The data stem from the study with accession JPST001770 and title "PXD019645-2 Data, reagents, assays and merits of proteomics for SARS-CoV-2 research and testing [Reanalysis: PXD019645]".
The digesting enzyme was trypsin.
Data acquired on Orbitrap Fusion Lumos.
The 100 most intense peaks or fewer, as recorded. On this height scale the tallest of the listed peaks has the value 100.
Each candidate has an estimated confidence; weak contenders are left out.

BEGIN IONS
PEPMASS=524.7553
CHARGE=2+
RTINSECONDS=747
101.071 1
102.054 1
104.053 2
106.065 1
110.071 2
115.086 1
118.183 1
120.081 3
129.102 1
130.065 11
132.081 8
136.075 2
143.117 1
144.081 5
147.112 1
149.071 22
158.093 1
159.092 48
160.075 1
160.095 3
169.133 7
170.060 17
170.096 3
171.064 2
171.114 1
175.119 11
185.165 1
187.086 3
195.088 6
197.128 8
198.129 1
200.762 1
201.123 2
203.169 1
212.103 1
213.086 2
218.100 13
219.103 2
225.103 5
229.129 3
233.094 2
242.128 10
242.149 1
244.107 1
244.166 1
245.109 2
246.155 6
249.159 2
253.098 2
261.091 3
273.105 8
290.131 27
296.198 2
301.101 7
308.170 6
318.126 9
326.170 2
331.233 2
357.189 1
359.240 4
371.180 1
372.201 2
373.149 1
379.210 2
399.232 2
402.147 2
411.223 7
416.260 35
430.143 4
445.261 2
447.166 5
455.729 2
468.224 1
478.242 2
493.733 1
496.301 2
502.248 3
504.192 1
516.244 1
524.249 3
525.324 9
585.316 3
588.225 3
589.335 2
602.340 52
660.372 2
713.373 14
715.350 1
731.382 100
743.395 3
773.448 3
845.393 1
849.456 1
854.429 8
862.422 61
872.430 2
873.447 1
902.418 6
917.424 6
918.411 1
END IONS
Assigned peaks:
- y1, 175.119
- y2, 246.155
- y3, 359.240
- y4, 416.260
- y5, 602.340
- y6, 731.382
- y7, 862.422
- b2, 318.126
- b3, 447.166
- y1-NH3, 158.093
- y2-NH3, 229.129
- y4-NH3, 399.232
- y5-NH3, 585.316
- y6-H2O, 713.373
- y6-H2O²⁺, 357.189
- y7-NH3, 845.393
- a2, 290.131
- parent-NH3²⁺, 516.244
- GL-CO internal, 143.117
- GL internal, 171.114
- ME-CO internal, 233.094
- GLA internal, 242.149
- WG internal, 244.107
- ME internal, 261.091
- EWG internal, 373.149
- MEWG internal, 504.192
- immonium E, 102.054
- immonium M, 104.053
- immonium W, 159.092
- immonium W iso1, 160.095
Leading candidate: WMEWGLAR
Posterior probability: 99%
Mods: none
Matched intensity: 60%
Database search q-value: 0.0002
Neutral mass: 1047.496 Da